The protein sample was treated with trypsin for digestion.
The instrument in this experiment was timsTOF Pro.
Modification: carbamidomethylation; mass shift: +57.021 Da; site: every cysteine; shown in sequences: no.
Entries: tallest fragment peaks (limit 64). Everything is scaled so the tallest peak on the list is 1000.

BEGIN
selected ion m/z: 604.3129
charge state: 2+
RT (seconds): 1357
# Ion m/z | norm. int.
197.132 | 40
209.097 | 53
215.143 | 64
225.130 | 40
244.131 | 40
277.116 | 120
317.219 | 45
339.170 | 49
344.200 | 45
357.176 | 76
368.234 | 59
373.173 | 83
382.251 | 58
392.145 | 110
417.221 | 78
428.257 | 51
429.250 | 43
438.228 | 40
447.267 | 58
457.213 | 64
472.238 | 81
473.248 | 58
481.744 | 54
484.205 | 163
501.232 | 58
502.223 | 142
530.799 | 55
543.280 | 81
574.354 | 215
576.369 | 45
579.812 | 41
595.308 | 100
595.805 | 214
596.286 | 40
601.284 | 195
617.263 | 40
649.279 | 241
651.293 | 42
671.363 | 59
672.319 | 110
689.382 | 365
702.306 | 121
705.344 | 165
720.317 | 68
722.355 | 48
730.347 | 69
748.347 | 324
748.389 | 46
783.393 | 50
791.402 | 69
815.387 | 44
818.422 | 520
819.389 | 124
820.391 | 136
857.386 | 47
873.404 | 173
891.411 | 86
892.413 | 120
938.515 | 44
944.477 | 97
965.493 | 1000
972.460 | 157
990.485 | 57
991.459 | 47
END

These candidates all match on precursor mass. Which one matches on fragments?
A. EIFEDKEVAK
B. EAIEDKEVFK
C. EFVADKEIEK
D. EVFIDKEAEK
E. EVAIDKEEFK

Best fit: A
Number of matched b and y ions: 7 for A, 1 for B, 2 for C, 0 for D and 0 for E.

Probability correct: 99%
Fragment matches:
| m/z | ion |
|---|---|
| 317.219 | y3 |
| 574.354 | y5 |
| 689.382 | y6 |
| 818.422 | y7 |
| 965.493 | y8 |
| 891.411 | b7 |
| 990.485 | b8 |
| 428.257 | y4-H2O |
| 671.363 | y6-H2O |
| 501.232 | b4-H2O |
| 373.173 | b6-NH3++ |
| 873.404 | b7-H2O |
| 972.460 | b8-H2O |
| 215.143 | a2 |
| 595.308 | p-H2O++ |
| 595.805 | p-NH3++ |
| 244.131 | int DK |
| 277.116 | int FE |
| 392.145 | int FED |
| 472.238 | int DKEV |